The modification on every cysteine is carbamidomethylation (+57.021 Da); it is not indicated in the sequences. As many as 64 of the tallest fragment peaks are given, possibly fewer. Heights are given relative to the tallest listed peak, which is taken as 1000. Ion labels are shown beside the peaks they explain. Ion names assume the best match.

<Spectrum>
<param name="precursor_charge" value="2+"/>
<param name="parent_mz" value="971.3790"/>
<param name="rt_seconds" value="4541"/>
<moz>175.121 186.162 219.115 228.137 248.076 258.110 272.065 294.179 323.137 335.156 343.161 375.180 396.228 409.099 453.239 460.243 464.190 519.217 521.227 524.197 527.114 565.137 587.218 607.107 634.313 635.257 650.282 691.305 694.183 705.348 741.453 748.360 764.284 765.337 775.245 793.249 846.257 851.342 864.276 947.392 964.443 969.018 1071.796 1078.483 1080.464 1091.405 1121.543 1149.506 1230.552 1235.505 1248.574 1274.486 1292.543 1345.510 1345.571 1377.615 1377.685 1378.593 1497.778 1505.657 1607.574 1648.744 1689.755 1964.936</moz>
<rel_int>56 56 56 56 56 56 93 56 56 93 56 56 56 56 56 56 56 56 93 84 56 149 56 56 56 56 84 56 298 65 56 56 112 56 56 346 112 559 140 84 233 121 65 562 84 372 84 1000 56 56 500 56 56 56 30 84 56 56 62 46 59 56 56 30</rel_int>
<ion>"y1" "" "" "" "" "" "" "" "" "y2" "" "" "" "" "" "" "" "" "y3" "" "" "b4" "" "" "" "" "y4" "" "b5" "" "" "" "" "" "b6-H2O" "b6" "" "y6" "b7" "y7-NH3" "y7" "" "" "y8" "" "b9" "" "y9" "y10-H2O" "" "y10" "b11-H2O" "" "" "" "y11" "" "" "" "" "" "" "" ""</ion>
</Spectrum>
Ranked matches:
#1 DCCQ[+0.9840]EVANISNEWCR | fairly confident
Mods: deamidation on Q4 | Monoisotopic mass: 1940.7451 Da | Explained intensity: 63%

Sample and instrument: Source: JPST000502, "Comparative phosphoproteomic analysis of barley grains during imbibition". Peptides were produced with trypsin as the protease. What were the spectra measured on? TripleTOF 5600.